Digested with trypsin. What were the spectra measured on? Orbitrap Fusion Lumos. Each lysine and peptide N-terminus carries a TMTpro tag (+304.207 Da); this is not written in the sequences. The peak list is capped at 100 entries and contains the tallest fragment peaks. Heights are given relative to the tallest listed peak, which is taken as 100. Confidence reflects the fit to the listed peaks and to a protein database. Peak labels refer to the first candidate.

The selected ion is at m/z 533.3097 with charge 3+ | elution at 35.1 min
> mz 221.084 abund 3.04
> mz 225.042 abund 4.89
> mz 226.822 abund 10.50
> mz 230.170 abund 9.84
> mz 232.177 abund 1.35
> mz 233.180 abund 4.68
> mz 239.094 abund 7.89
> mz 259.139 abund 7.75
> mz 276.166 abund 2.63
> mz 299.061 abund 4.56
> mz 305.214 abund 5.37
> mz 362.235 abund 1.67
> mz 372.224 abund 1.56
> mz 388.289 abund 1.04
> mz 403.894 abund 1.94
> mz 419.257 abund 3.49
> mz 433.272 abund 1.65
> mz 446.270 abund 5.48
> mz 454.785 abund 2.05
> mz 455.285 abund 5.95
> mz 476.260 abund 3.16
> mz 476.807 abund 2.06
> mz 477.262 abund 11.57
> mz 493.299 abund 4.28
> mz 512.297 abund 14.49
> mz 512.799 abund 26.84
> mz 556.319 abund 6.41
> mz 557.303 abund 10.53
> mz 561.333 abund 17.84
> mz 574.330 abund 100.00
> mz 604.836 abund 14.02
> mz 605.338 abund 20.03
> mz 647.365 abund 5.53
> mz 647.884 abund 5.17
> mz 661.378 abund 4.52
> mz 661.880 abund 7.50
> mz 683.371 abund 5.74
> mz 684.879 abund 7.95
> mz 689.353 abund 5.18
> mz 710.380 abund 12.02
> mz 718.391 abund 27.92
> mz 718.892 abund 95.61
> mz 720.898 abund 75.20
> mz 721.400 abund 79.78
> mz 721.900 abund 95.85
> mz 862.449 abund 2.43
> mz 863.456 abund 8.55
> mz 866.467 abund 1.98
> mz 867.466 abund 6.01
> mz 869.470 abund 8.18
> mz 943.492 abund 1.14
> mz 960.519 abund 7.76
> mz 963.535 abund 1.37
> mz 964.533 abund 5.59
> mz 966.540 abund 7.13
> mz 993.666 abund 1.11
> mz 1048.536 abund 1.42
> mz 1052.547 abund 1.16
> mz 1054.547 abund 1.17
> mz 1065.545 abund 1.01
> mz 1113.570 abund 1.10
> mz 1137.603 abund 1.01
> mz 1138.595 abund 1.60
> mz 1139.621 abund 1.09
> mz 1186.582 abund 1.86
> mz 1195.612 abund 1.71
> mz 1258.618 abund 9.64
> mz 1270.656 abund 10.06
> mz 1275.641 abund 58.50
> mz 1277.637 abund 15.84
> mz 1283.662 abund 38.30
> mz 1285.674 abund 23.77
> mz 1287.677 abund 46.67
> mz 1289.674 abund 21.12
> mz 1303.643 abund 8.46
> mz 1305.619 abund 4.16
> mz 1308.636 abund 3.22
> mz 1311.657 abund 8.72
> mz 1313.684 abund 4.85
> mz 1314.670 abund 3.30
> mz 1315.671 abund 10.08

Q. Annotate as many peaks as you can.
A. y2 +TR (276.166) | y4 +GL (446.270) | y5 +Q (574.330) | y6 +D (689.353) | y7^2 +K (561.333) | b1 +G (362.235) | b2 +D (477.262) | b3^2 +K (455.285) | b4^2 +D (512.799) | b6^2 +QG (605.338) | b7^2 +L (661.880) | y2-17 (259.139) | y3-17 (372.224) | y5-18 (556.319) | y5-17 (557.303) | tag ion (305.214)

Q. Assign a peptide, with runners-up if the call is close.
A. GDKDQGLTR 0.99